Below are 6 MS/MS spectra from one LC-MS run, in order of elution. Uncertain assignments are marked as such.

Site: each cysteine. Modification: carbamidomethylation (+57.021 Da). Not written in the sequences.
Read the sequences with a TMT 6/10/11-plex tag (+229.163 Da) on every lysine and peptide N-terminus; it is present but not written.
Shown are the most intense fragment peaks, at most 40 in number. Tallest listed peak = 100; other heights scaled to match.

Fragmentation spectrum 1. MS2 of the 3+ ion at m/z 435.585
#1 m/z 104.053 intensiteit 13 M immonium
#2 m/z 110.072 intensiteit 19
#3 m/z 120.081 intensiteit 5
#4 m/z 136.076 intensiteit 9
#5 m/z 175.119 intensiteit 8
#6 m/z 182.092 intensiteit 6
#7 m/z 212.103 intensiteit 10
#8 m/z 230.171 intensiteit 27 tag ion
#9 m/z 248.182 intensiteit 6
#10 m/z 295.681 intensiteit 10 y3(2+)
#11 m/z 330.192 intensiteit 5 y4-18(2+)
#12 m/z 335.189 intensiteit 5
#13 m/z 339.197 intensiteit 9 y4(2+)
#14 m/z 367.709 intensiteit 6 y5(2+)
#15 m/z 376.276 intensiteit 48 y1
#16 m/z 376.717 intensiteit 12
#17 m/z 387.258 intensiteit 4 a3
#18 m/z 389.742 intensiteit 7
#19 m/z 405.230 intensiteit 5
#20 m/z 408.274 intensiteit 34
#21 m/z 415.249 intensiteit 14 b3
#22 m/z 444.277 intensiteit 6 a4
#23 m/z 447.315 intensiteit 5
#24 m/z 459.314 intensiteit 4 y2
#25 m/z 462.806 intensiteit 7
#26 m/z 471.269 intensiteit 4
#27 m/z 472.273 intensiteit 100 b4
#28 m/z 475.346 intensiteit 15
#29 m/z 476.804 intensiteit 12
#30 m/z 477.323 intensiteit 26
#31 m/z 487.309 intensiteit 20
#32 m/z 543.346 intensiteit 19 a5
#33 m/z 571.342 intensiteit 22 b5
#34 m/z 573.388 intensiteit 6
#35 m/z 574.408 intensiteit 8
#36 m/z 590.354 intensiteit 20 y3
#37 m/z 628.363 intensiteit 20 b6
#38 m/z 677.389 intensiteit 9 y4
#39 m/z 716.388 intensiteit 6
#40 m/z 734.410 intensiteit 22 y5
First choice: GGAGVGSMT[-18.0106]K
Estimated confidence: 0.55
Competing matches: GGAGVGS[-18.0106]MTK [0.30]

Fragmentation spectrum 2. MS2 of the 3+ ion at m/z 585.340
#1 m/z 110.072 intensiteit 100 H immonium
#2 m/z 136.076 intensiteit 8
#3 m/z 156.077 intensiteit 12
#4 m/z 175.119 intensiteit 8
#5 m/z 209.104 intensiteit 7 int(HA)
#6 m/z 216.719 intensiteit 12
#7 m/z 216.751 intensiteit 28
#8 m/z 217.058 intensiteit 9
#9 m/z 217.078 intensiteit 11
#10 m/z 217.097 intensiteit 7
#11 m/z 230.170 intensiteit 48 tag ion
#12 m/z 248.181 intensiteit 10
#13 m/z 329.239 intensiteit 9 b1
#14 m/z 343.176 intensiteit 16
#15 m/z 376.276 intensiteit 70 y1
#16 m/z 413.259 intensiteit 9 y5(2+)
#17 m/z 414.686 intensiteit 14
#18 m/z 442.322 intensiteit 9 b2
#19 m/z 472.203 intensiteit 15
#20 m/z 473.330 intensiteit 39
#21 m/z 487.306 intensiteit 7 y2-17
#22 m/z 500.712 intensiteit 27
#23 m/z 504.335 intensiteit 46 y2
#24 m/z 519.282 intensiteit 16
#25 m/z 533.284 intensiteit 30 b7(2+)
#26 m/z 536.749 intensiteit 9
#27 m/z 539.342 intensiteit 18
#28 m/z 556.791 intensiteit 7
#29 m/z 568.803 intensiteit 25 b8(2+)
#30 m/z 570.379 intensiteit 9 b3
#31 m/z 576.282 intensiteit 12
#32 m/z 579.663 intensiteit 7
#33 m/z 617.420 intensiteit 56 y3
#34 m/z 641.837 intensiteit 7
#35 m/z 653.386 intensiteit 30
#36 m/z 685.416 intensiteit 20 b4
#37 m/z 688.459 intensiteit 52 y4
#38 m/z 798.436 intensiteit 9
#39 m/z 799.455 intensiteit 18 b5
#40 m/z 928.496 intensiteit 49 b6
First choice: VIQDNEHALQK at M+1
Estimated confidence: 0.99
Elemental formula: C71[13C]8H131N19[15N]2O23; Calculated monoisotopic mass: 1751.9936 Da

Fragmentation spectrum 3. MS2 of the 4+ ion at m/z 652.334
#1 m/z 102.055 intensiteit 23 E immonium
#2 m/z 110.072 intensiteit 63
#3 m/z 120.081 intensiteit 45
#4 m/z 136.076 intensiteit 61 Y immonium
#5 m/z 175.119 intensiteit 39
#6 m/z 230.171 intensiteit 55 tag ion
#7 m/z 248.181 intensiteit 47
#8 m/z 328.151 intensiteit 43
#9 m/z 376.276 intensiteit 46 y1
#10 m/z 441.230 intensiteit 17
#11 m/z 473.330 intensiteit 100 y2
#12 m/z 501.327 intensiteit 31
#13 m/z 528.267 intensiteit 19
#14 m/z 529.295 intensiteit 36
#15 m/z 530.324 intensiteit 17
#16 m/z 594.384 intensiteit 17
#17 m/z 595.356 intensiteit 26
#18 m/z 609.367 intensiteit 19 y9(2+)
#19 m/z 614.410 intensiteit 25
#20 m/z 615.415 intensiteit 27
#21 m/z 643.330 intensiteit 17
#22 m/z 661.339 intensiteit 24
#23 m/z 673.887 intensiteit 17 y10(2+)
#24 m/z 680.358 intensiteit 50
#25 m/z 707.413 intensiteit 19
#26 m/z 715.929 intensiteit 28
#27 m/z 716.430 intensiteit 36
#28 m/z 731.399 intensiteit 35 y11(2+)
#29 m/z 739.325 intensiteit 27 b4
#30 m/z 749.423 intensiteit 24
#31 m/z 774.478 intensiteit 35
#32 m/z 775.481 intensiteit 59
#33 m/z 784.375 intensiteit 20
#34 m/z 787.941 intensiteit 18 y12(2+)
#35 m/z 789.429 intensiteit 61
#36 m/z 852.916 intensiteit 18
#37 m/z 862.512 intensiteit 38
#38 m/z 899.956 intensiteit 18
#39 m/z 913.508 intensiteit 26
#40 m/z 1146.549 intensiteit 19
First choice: GEYCYELDETAVRPGYPK at M+1
Estimated confidence: 0.90
Elemental formula: C111[13C]8H179N25[15N]2O36S; Calculated monoisotopic mass: 2604.2936 Da

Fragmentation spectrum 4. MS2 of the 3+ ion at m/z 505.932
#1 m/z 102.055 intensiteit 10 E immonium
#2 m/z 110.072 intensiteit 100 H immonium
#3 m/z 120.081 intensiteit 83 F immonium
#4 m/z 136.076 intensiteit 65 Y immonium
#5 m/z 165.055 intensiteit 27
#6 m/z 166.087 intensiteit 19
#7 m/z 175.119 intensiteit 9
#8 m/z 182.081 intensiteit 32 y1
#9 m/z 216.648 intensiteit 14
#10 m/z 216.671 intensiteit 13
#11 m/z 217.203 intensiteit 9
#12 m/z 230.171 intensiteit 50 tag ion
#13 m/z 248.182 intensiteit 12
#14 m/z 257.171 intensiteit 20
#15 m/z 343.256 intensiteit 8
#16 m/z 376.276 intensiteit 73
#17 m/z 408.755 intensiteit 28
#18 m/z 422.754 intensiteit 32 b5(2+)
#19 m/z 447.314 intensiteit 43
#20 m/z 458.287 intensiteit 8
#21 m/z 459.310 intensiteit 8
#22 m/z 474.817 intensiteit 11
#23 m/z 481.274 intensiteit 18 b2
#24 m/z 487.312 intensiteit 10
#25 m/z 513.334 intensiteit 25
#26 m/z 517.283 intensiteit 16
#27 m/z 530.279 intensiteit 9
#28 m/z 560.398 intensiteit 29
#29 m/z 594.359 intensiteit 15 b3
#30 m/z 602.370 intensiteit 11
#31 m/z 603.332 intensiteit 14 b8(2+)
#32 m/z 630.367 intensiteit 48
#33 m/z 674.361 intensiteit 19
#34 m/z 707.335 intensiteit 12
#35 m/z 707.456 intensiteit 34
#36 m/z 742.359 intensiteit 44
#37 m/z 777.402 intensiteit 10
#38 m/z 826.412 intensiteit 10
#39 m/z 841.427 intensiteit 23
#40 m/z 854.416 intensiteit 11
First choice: NHLLHVFDEY
Estimated confidence: 0.65

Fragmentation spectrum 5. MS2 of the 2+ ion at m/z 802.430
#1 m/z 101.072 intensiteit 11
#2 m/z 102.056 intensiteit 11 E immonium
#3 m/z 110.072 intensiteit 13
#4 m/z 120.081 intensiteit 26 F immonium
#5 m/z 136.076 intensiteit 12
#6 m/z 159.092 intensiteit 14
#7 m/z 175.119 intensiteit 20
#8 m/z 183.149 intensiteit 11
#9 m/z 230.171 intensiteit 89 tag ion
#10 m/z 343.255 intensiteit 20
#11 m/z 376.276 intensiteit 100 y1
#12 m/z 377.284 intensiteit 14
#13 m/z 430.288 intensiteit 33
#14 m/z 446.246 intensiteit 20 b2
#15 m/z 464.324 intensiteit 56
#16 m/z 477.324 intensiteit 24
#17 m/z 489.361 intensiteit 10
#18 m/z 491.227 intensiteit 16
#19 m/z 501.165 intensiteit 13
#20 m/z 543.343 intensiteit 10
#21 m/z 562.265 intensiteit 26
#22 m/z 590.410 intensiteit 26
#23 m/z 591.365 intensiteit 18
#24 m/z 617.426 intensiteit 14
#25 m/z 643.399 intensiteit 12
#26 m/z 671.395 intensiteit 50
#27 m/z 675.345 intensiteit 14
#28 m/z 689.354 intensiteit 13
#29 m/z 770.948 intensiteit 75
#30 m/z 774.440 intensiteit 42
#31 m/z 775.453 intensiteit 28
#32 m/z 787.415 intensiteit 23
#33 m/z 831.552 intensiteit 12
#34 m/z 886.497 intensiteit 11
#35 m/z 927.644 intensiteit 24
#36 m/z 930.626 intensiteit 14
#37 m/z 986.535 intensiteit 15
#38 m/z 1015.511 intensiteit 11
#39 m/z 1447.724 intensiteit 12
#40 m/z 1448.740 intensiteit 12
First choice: TDMFIEFDK
Estimated confidence: 0.15
Competing matches: HFSASALASGDRR [0.10]

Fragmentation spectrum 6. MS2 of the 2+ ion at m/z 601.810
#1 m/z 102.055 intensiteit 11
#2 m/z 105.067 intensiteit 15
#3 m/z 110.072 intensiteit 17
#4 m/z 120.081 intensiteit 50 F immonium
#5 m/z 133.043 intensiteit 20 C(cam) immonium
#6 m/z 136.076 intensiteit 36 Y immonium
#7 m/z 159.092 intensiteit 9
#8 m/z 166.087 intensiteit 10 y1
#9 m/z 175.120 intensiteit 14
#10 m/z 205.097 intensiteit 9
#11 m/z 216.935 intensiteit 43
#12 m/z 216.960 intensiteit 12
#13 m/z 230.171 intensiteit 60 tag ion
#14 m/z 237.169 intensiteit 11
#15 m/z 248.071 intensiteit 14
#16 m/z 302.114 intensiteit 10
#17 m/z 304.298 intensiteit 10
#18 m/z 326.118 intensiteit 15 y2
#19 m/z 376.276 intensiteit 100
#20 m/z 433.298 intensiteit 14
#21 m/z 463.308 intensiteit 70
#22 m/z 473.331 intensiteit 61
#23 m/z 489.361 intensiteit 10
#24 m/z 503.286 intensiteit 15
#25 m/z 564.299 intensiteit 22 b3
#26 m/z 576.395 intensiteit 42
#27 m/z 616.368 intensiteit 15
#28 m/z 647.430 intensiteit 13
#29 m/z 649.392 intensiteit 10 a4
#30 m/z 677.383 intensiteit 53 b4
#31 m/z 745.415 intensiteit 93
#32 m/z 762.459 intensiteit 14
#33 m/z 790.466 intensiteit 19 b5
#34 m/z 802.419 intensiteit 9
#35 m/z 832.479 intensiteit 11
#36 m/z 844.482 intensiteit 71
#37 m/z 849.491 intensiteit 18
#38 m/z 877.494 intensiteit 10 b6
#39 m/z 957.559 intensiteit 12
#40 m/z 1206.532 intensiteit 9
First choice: NYGLLSCF
Estimated confidence: 0.99
Elemental formula: C52[13C]4H84N11[15N]O15S; Calculated monoisotopic mass: 1201.6004 Da

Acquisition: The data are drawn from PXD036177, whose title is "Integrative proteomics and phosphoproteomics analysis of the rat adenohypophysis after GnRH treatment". Organism: Rattus norvegicus. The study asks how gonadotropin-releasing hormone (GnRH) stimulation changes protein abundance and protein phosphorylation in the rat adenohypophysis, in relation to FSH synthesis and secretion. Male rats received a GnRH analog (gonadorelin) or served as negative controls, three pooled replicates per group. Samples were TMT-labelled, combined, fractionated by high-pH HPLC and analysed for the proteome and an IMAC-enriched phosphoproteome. Experimental condition: material: adenohypophysis; multiplexed conditions: negative control and GnRH (gonadorelin) treated. Proteolysis: trypsin. Fragmentation by HCD; spectra measured on Q Exactive HF.